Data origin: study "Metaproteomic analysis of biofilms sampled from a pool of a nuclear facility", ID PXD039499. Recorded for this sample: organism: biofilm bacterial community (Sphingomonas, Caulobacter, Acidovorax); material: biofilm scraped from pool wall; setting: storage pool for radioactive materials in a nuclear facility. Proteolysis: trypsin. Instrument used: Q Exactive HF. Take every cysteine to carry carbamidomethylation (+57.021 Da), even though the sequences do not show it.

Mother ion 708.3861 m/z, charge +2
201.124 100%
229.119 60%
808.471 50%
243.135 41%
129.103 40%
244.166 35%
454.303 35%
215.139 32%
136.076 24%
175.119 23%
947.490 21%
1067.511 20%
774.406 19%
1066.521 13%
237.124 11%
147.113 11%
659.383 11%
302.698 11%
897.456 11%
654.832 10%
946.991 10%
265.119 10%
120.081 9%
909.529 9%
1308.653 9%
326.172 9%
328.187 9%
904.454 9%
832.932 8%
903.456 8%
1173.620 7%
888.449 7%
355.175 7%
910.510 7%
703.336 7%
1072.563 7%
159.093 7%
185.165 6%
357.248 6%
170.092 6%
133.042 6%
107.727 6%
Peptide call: LETYTPAWPLPK
Estimated confidence: fairly high
Mods: none
Elemental formula: C69H102N14O18
Calculated mass: 1414.7497 Da
Mass error: +5.6 ppm
Matched intensity: 43%
Backbone bonds with an ion: 8 of 11
Order not shown by the fragments: L1-E2, P6-W8
Marked peaks:
201.124 100% = none
229.119 60% = none
808.471 50% = y7
243.135 41% = b2
129.103 40% = y1-H2O
244.166 35% = y2
454.303 35% = y4
215.139 32% = a2
136.076 24% = imm(Y)
175.119 23% = none
947.490 21% = none
1067.511 20% = none
774.406 19% = none
1066.521 13% = none
237.124 11% = none
147.113 11% = y1
659.383 11% = none
302.698 11% = none
897.456 11% = none
654.832 10% = none
946.991 10% = none
265.119 10% = none
120.081 9% = none
909.529 9% = y8
1308.653 9% = none
326.172 9% = b3-H2O
328.187 9% = none
904.454 9% = none
832.932 8% = none
903.456 8% = none
1173.620 7% = y10
888.449 7% = none
355.175 7% = int(PAW)
910.510 7% = none
703.336 7% = none
1072.563 7% = y9
159.093 7% = imm(W)
185.165 6% = none
357.248 6% = y3
170.092 6% = none
133.042 6% = none
107.727 6% = none